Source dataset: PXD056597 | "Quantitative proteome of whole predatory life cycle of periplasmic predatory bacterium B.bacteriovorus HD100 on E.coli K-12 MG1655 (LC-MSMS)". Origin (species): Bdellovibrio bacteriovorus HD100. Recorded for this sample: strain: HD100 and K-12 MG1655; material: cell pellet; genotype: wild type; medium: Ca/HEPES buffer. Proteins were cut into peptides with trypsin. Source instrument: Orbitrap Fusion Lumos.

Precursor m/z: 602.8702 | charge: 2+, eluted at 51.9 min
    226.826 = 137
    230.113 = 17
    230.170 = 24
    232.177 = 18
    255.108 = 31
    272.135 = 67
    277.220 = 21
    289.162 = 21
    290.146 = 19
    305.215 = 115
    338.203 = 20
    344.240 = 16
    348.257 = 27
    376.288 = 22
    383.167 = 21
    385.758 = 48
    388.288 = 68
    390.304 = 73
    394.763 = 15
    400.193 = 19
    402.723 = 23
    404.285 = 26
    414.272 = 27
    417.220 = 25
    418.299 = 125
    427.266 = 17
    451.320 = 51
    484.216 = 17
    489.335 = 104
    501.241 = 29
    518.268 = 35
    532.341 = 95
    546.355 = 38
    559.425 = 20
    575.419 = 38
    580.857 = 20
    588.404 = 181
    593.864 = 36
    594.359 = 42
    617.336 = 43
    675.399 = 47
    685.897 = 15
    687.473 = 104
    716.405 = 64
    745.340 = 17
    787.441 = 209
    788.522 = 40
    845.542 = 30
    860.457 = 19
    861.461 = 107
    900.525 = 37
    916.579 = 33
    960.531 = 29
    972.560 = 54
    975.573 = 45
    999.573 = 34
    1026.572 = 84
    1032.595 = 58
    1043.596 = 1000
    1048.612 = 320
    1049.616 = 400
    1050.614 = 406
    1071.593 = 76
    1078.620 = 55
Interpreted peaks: 289.162 [y(2)], 417.220 [y(4)], 518.268 [y(5)], 617.336 [y(6)], 716.405 [y(7)], 787.441 [y(8)], 418.299 [b(1)], 489.335 [b(2)], 588.404 [b(3)], 687.473 [b(4)], 788.522 [b(5)], 845.542 [b(6)], 916.579 [b(7)], 272.135 [y(2)-NH3], 400.193 [y(4)-NH3], 501.241 [y(5)-NH3], 390.304 [a(1)], 593.864 [parent-H2O++], 594.359 [parent-NH3++], 230.113 [internal TGA], 305.215 [whole tag]
Peptide call: [TMTpro]-IAVVTGANR 0.99
Mods: a TMTpro tag on the N-terminus; Calculated mass: 1203.7260 Da; Precursor error: -0.1 ppm; Share of listed intensity explained: 28%; Backbone bonds with an ion: 7 of 8; Source protein: Short chain dehydrogenase (atsC, Q6MHI6); Residues: 4-12; Organism: Bdellovibrio bacteriovorus; Precursor neutral mass: 1203.726 Da